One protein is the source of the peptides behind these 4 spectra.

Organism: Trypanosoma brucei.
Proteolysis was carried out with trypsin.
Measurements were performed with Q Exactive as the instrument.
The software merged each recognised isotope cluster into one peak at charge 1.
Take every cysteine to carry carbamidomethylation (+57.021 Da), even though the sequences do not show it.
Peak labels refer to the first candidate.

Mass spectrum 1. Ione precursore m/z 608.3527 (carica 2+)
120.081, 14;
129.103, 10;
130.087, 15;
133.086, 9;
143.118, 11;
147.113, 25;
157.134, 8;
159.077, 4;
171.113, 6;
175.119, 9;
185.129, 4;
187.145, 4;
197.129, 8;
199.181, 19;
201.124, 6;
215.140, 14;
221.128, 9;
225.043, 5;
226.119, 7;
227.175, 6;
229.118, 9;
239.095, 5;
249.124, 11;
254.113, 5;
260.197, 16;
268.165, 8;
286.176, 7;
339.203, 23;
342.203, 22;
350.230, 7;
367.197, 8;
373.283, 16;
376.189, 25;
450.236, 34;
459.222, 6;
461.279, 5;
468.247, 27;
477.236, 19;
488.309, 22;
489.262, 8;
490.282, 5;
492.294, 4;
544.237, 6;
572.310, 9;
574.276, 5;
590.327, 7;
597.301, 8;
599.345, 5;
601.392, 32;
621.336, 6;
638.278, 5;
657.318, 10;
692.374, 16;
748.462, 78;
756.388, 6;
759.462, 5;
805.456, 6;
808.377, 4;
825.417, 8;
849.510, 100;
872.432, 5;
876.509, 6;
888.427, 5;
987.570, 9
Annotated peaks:
- 849.510: y(7)
- 748.462: y(6)
- 450.236: b(5)-H2O
- 601.392: y(5)
- 468.247: b(5)
- 376.189: internal-FID
- 147.113: y(1)
- 339.203: a(4)
- 342.203: internal-IDL
- 488.309: y(4)
- 477.236: internal-TFID
- 199.181: internal-LL-CO
- 373.283: y(3)
- 260.197: y(2)
- 130.087: y(1)-NH3
- 215.140: internal-LT
- 120.081: imm F
- 249.124: internal-TF
- 129.103: y(1)-H2O
- 221.128: internal-TF-CO
- 229.118: internal-ID
- 197.129: internal-LT-H2O
- 367.197: b(4)
- 268.165: internal-ALT-H2O
- 157.134: internal-AL-CO
- 597.301: b(6)-H2O
- 825.417: b(8)-H2O
- 286.176: internal-ALT
- 226.119: a(3)
- 227.175: internal-LL
- 201.124: internal-ID-CO
- 254.113: b(3)
- 599.345: p-H2O^2+
- 185.129: internal-AL
- 187.145: internal-LT-CO
Candidate: (pyro)-QAALTFIDLLK
Estimated confidence: 0.99
Also possible: -

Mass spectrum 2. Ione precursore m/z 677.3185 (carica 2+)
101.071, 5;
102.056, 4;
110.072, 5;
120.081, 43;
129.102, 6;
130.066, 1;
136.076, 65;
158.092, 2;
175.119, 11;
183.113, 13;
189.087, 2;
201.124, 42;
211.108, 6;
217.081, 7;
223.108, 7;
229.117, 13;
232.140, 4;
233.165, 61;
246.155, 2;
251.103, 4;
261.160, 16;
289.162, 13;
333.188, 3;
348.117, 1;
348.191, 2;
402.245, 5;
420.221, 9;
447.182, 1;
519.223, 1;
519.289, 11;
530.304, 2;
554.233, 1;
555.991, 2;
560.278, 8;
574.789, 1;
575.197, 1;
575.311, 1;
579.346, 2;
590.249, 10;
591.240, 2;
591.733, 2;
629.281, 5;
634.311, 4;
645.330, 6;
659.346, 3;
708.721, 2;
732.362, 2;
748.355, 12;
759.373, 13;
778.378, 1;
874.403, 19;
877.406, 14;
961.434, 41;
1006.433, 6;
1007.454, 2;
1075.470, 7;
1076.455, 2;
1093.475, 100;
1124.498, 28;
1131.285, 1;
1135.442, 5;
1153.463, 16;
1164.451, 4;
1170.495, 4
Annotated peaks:
- 1093.475: y(10)
- 233.165: a(2)
- 120.081: imm F
- 201.124: internal-IS
- 261.160: b(2)
- 877.406: y(8)
- 183.113: internal-IS-H2O
- 748.355: y(7)
- 175.119: y(1)
- 519.289: y(5)
- 420.221: y(4)
- 217.081: internal-SE
- 1075.470: b(10)-NH3
- 1006.433: y(9)
- 102.056: imm E
- 634.311: y(6)
- 333.188: y(3)
- 158.092: y(1)-NH3
- 189.087: internal-SE-CO
- 348.191: b(3)
- 1076.455: y(10)-NH3
Candidate: FISEENDVSASR
Estimated confidence: 0.99
Also possible: -

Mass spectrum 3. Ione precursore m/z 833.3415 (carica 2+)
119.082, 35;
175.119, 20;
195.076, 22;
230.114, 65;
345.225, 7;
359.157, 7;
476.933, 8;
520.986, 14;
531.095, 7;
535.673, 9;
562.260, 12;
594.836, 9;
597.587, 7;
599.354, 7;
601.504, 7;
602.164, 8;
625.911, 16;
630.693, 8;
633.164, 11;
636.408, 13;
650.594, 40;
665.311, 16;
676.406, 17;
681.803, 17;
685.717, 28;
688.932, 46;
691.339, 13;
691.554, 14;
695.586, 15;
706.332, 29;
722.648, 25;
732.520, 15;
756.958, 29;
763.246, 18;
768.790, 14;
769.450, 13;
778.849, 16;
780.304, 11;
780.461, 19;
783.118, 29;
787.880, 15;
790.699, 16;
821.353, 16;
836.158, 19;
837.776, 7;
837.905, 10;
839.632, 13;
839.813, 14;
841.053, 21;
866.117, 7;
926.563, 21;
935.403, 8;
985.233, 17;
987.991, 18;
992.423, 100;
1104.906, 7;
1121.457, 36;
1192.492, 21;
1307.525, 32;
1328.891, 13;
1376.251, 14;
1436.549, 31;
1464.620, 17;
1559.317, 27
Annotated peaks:
- 992.423: y(9)
- 230.114: b(2)
- 1121.457: y(10)
- 1307.525: y(12)
- 1436.549: y(13)
- 706.332: y(6)
- 1192.492: y(11)
- 175.119: y(1)
- 821.353: y(7)
- 935.403: y(8)
- 345.225: y(3)
- 359.157: b(3)
Candidate: TQEDAEGNDSNCGLR
Estimated confidence: 0.99
Also possible: -

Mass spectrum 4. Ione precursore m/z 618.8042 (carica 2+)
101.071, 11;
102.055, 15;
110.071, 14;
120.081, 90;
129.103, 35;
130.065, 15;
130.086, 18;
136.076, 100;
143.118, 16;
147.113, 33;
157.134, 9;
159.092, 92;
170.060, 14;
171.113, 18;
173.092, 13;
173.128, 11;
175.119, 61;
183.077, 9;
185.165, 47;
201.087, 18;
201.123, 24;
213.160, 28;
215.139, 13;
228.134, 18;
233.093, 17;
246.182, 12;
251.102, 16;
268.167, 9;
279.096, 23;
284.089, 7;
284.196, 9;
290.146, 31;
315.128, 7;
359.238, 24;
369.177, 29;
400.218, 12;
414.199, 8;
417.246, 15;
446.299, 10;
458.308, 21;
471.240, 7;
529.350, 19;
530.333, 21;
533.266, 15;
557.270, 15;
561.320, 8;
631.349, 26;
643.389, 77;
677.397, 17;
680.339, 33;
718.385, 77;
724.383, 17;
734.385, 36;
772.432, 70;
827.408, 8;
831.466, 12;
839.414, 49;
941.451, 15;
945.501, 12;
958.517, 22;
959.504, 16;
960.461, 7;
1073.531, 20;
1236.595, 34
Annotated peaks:
- 136.076: imm Y
- 159.092: imm W
- 643.389: y(6)
- 772.432: y(7)
- 175.119: y(1)
- 1236.595: p
- 359.238: y(3)
- 279.096: b(2)
- 958.517: y(8)
- 458.308: y(4)
- 1073.531: y(9)
- 529.350: y(5)
- 251.102: a(2)
- 102.055: imm E
- 284.196: internal-VAI
- 414.199: internal-ENAV
- 315.128: internal-ENA
- 471.240: y(8)-NH3^2+
Candidate: YDWENAVAIR
Estimated confidence: 0.99
Also possible: -

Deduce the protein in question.
Coatomer subunit beta (Q9NFU6).

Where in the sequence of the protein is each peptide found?
FISEENDVSASR (179-190), QAALTFIDLLK (281-291), TQEDAEGNDSNCGLR (537-551), YDWENAVAIR (868-877).

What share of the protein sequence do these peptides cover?
48 of the 982 residues, or 5%.